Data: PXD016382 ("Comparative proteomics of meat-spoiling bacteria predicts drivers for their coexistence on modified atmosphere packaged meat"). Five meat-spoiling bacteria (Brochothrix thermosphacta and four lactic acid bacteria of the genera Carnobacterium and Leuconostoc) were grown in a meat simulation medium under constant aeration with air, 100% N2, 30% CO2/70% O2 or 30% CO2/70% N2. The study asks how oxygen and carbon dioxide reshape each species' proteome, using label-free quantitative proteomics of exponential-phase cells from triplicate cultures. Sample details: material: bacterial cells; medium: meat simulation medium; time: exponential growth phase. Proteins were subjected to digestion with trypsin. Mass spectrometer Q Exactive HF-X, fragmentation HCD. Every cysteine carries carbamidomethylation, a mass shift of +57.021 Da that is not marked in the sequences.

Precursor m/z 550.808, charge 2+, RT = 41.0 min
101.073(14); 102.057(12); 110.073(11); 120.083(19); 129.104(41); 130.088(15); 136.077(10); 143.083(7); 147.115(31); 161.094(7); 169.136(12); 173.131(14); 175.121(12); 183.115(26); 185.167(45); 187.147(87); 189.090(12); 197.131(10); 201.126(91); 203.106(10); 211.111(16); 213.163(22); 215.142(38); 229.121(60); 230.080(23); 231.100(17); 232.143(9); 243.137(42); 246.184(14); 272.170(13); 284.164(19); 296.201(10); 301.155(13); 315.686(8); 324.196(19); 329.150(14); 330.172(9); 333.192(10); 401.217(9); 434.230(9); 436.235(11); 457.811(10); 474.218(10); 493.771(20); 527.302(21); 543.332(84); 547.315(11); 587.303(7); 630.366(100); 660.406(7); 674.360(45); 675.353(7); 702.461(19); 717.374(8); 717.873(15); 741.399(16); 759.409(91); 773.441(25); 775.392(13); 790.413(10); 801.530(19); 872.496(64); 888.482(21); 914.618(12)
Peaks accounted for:
175.12 → y1
232.14 → y2
333.19 → y3
543.33 → y5
272.17 → y5^2
630.37 → y6
315.69 → y6^2
759.41 → y7
872.50 → y8
229.12 → b2
741.40 → y7-H2O
211.11 → b2-H2O
324.20 → b3-H2O
102.06 → a1
201.13 → a2
185.17 → int. VI-CO
187.15 → int. LT-CO
197.13 → int. LT-H2O
213.16 → int. VI
215.14 → int. LT
243.14 → int. IE
330.17 → int. IES
Sequence: EVIESPLTGR (0.99)
PTMs: none; Monoisotopic mass: 1099.5873 Da; Bonds covered: 7 of 9; Order not fixed by the main ion series: E1-V2, P6-L7